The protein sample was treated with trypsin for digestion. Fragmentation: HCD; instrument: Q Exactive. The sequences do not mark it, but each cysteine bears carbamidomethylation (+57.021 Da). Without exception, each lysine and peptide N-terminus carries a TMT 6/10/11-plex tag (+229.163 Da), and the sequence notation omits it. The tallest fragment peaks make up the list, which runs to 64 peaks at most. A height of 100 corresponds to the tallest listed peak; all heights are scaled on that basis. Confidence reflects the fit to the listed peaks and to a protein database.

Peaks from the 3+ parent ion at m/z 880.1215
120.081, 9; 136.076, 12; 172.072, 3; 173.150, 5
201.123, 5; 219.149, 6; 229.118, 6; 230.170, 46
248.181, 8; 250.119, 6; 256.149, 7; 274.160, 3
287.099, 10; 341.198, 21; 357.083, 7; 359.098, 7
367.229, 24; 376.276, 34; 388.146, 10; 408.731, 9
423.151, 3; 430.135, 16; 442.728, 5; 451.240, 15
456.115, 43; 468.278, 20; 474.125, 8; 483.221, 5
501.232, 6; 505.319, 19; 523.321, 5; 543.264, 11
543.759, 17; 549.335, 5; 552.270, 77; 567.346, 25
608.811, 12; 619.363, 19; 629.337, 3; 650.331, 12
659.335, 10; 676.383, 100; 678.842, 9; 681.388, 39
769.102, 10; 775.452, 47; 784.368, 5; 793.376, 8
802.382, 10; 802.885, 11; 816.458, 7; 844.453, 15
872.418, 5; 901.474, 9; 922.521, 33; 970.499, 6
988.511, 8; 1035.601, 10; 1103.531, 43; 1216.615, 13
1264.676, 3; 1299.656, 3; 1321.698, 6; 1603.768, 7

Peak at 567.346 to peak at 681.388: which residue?
That is a gap of 114.042, so it matches asparagine (N) (residue mass 114.043).

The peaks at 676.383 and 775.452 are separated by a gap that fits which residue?
The separation is 99.069, consistent with valine (V) at residue mass 99.068.

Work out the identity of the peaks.
imm. F (120.081), imm. Y (136.076), GN internal (172.072), TV internal (201.123), DL internal (229.118), intact tag (230.170), GGGD internal (287.099), b4++ (341.198), b1+ (367.229), y1+ (376.276), YGSD internal (423.151), b6-NH3++ (442.728), b6++ (451.240), b2+ (468.278), y2+ (505.319), b8-H2O++ (543.264), b8-NH3++ (543.759), b3-H2O+ (549.335), b8++ (552.270), b3+ (567.346), b9++ (608.811), y3+ (619.363), b10-H2O++ (650.331), b10++ (659.335), y4+ (676.383), b11-H2O++ (678.842), b4+ (681.388), y5+ (775.452), b14-H2O++ (793.376), b14++ (802.382), b14++ isotope (802.885), a5+ (816.458), b5+ (844.453), b6+ (901.474), y6+ (922.521), b7-H2O+ (970.499), b7+ (988.511), y7+ (1035.601), b8+ (1103.531), b9+ (1216.615), y10+ (1264.676), b10-H2O+ (1299.656), y11+ (1321.698), b14+ (1603.768)

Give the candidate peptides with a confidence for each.
HTVNYGSDLTGGGDLFVGNEK, 0.99

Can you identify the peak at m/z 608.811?
m/z 608.811 corresponds to b9++, i.e. the first 9 residues (HTVNYGSDL), charge 2+.